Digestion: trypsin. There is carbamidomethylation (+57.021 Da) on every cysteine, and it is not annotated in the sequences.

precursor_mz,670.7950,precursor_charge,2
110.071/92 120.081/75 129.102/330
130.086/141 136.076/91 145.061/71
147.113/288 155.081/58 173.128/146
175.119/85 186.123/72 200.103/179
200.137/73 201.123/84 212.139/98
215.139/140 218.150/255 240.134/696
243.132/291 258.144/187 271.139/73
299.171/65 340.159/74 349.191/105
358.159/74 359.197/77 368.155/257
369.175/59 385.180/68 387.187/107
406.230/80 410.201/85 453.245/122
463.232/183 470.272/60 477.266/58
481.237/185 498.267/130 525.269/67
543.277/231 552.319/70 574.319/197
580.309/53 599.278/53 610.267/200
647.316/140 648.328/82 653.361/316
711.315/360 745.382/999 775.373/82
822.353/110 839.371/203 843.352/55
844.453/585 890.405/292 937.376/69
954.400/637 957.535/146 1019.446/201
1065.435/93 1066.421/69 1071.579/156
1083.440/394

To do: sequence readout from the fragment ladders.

Given a precursor m/z of 670.7950 and a charge of 2+, the neutral mass equals 1339.575 Da.

y-ion ladder, read starting at the C-terminus, from H2O plus a proton (19.018):
y1 147.113: +128.095 = K
y2 218.150: +71.037 = A
y3 349.191: +131.041 = M
y4 463.232: +114.041 = N
y5 610.267: +147.035 = M(+15.99)
y6 711.315: +101.048 = T
y7 839.371: +128.056 = Q
y8 954.400: +115.029 = D
y9 1083.440: +129.040 = E
From the last y ion to the whole peptide (MH+): 257.14 = a gap that may be E + K, or R + T (this step gives no order)

b series, read from the N-terminus, starting from a proton (1.007):
b2 145.061: +144.054 = a gap that may be G + S (this step gives no order)
b3 258.144: +113.083 = L/I
b4 387.187: +129.043 = E

These singly charged ions give only part of the sequence: <144.054>LEDQTM[+15.9949]NMAK. Each L may be isoleucine.

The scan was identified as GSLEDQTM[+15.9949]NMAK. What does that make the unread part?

144.054 Da is GS, whose residues add up to 144.053.
Calculated mass 1339.575 Da; observed 1339.575 Da.

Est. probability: 99%
Marked peaks: 129.102 -> y1-H2O | 130.086 -> y1-NH3 | 145.061 -> b2 | 147.113 -> y1 | 200.137 -> y2-H2O | 201.123 -> y2-NH3 | 218.150 -> y2 | 240.134 -> b3-H2O | 258.144 -> b3 | 349.191 -> y3 | 358.159 -> LED internal | 369.175 -> b4-H2O | 387.187 -> b4 | 463.232 -> y4 | 610.267 -> y5 | 647.316 -> y6-CH4SO | 711.315 -> y6 | 775.373 -> y7-CH4SO | 822.353 -> y7-NH3 | 839.371 -> y7 | 890.405 -> y8-CH4SO | 937.376 -> y8-NH3 | 954.400 -> y8 | 1019.446 -> y9-CH4SO | 1065.435 -> y9-H2O | 1066.421 -> y9-NH3 | 1083.440 -> y9
Another precursor seems to contribute: AGAANIVPNSTGAAK/2 at m/z 671.36, with 200.103 -> b3 | 271.139 -> b4 | 385.180 -> b5 | 498.267 -> b6 | 648.328 -> y7 | 745.382 -> y8 | 844.453 -> y9 | 957.535 -> y10 | 1071.579 -> y11